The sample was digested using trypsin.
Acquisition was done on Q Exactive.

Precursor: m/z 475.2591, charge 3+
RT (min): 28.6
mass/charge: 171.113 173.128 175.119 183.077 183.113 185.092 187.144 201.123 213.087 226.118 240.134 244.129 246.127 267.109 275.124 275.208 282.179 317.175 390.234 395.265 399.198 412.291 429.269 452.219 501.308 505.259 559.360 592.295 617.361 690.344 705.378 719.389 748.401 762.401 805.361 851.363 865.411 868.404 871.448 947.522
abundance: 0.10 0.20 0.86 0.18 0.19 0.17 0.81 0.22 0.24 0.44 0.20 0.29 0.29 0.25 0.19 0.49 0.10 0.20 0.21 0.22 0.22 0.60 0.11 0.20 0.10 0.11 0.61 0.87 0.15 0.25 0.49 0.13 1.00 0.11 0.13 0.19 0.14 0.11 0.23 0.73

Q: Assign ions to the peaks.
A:
275.208 y2 +KK
390.234 y3 +D
505.259 y4 +D
592.295 y5 +S
705.378 y6 +L
865.411 y7 +C[Carbamidomethyl]
412.291 b4
559.360 b5 +F
719.389 b6 +C[Carbamidomethyl]
244.129 y4-H2O++
183.113 b2-NH3
282.179 b3-NH3
395.265 b4-NH3

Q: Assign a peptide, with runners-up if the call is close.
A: KAVLFC[Carbamidomethyl]LSDDKK
How sure: high
Competing matches: KAVIFC[Carbamidomethyl]LSDDKK - very low

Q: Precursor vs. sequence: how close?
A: The calculated m/z comes out at 475.2586, for an error of +1.0 ppm.

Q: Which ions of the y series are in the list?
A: y2, y3, y4, y5, y6 and y7.

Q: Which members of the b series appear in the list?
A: b4, b5 and b6.